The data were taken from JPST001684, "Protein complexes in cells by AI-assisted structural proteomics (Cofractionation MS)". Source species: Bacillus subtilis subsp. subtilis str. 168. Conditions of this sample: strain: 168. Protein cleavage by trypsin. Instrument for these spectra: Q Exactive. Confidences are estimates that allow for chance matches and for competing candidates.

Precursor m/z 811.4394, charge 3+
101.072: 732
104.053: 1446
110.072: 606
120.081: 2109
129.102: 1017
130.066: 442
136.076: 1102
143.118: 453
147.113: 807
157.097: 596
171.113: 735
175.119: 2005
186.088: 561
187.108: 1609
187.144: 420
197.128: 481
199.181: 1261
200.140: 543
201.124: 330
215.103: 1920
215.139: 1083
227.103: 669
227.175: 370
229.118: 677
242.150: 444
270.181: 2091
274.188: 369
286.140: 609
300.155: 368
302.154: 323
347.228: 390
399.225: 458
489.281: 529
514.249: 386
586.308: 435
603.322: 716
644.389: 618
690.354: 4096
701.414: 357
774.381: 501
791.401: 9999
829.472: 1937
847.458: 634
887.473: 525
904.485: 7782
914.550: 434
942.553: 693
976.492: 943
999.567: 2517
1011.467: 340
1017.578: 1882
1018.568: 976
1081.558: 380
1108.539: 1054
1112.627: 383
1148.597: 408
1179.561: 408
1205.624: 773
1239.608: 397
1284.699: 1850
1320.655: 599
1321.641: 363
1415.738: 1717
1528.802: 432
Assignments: y1 = 175.119; y2 = 274.188; y4 = 489.281; y5 = 603.322; y6 = 690.354; y7 = 791.401; y8 = 904.485; y9 = 1017.578; y10 = 1148.597; y11 = 1205.624; y12 = 1320.655; b5 = 644.389; b6 = 701.414; b7 = 829.472; b8 = 942.553; b9 = 999.567; b12 = 1284.699; b13 = 1415.738; b14 = 1528.802; y7-NH3 = 774.381; y8-NH3 = 887.473; int LG-CO = 143.118; int LG = 171.113; int GQ = 186.088; int IT-CO = 187.144; int IT-H2O = 197.128; int LI-CO = 199.181; int ID-CO = 201.124; int IT = 215.139; int LI = 227.175; int ID = 229.118; int QL = 242.150; int GID = 286.140; int GML = 302.154; int LGID = 399.225; Imm-Q = 101.072; Imm-M = 104.053; Imm-F = 120.081
Best candidate: LRNLFGQLGIDGMLITSNTNVR, probability 0.99
Elemental formula: C105H178N32O32S | Mass error: -1.7 ppm | Source protein: Uncharacterized peptidase YqhT (yqhT, P54518) | Position in protein: 6-27 | Order not fixed by the main ion series: L1-F5, T19-N20